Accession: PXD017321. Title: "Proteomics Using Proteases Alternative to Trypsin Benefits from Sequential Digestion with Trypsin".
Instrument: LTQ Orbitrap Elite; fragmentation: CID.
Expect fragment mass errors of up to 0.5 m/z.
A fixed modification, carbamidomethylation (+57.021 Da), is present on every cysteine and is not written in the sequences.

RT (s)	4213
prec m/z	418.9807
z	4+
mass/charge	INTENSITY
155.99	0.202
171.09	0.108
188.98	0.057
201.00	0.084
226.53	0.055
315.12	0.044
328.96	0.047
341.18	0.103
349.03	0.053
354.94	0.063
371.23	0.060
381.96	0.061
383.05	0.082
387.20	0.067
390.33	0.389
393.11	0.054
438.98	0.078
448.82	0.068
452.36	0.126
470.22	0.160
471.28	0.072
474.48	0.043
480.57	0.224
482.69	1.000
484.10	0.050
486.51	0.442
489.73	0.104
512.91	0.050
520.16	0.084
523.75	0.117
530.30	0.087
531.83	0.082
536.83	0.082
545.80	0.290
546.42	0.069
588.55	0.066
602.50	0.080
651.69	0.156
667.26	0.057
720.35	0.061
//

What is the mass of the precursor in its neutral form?
1671.894 Da = 4 × (m/z − 1.00728).

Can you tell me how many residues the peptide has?
Number of residues: 14.

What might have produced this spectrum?
DTIRSFKEILEGKH (99%)

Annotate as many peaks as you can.
155.99 (y1), 341.18 (y3), 171.09 (y3^2), 470.22 (y4), 520.16 (y13^3), 720.35 (b6), 489.73 (b8^2), 545.80 (b9^2), 602.50 (b10^2), 452.36 (y4-18), 536.83 (b9-18^2), 188.98 (a2), 486.51 (y12^3 or b4)

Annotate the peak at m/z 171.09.
What appears at m/z 171.09 is y3^2, namely the last 3 residues (GKH), charge 2+.

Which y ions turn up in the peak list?
y1, y3, y4 and y13.